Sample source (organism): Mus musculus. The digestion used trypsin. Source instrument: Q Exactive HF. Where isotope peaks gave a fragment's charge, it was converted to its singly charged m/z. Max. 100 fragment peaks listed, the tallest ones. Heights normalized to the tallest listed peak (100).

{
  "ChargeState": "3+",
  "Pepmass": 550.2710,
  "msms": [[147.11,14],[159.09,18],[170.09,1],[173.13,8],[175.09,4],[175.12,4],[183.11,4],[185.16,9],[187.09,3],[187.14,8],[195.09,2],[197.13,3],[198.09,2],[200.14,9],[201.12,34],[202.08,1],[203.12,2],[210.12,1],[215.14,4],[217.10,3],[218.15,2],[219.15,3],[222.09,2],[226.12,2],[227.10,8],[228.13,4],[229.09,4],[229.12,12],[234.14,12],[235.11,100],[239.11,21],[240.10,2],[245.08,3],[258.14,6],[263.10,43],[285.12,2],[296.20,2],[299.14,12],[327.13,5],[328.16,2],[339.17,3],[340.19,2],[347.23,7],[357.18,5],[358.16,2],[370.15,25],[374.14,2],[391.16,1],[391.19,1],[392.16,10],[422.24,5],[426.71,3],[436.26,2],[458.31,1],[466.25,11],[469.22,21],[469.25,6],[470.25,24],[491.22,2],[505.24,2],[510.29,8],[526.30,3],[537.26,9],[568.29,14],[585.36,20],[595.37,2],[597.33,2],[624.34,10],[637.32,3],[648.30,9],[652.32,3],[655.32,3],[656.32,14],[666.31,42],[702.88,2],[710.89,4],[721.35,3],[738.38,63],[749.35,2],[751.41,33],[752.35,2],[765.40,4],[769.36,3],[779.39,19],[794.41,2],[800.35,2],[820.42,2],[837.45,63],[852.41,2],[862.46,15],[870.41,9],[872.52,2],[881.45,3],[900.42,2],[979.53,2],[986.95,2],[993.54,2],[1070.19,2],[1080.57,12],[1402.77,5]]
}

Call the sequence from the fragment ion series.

The precursor is at m/z 550.2710, its charge is 3+, and its neutral mass is 1647.791 Da.

Beginning at water plus a proton (19.018), read the y ions from the C-terminus:
y1 147.11: +128.09 = K
y3 422.24: +275.13 = possibly F + Q, or K + M(+15.99)
y4 537.26: +115.02 = D
y5 666.31: +129.05 = E
y6 779.39: +113.08 = L/I
MH+ minus the last y ion: 869.41 = residues not identified by this step

b series (read from the N-terminus; start 1.007, a proton):
b2 239.11: +238.10 = possibly H + T
b3 370.15: +131.04 = M
b4 469.22: +99.07 = V
b5 568.29: +99.07 = V
b6 655.32: +87.03 = S
b7 769.36: +114.04 = N
b8 870.41: +101.05 = T

Sequence with mass gaps: [238.10]MVVSNTLED[275.13]K. Any L could be I.

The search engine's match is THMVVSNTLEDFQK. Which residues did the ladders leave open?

The gap of 238.10 is TH, calculated 238.107.
The gap of 275.13 is FQ, calculated 275.127.
Its calculated mass is 1647.793 Da, and the precursor gives 1647.791.

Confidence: 0.99
Marked peaks: 666.31: y5+, 370.15: b3+, 239.11: b2+, 469.22: b4+, 779.39: y6+, 147.11: y1+, 568.29: b5+, 870.41: b8+, 648.30: y5-H2O+, 537.26: y4+, 258.14: y2-NH3+, 422.24: y3+, 769.36: b7+, 655.32: b6+, 426.71: b8-H2O++, 637.32: b6-H2O+, 328.16: b6++, 358.16: int LED, 852.41: b8-H2O+, 391.16: int DFQ